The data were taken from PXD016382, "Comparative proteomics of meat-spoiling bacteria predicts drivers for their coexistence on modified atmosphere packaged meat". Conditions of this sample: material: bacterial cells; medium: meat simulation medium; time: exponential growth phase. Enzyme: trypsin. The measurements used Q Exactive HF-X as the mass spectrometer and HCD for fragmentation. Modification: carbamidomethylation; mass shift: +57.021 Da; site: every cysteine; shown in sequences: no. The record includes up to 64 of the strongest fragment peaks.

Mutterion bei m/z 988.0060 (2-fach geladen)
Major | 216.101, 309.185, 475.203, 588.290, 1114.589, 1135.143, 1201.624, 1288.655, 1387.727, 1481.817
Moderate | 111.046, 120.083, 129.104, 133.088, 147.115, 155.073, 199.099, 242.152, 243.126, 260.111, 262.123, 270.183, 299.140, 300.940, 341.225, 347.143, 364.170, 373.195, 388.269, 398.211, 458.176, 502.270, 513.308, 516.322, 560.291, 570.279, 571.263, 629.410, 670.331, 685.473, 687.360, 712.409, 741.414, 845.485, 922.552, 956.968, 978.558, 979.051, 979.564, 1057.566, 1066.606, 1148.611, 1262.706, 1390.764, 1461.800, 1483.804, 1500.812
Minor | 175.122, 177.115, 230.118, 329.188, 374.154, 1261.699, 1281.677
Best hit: TNMQIVSSGPDSELQQIK
Probability: 0.99
Mods: none
Mass error: +12.5 ppm
Share of listed intensity explained: 46%
Backbone bonds with an ion: 12 of 17
Taxon: Carnobacterium divergens
Neutral mass: 1973.997 Da
Stretches of unproven order: T1-N2, P10-D11, S12-E13, Q15-I17
Peaks accounted for:
1288.655 y12
1387.727 y13
1114.589 y10
475.203 b4
216.101 b2
588.290 b5
1201.624 y11
1057.566 y9
347.143 b3
260.111 internal MQ
571.263 b5-NH3
1500.812 y14
458.176 b4-NH3
147.115 y1
687.360 b6
670.331 b6-NH3
373.195 internal MQI
129.104 y1-H2O
845.485 y7
516.322 y4
629.410 y5
570.279 b5-H2O
560.291 a5
242.152 internal QI
341.225 internal QIV
374.154 internal NMQ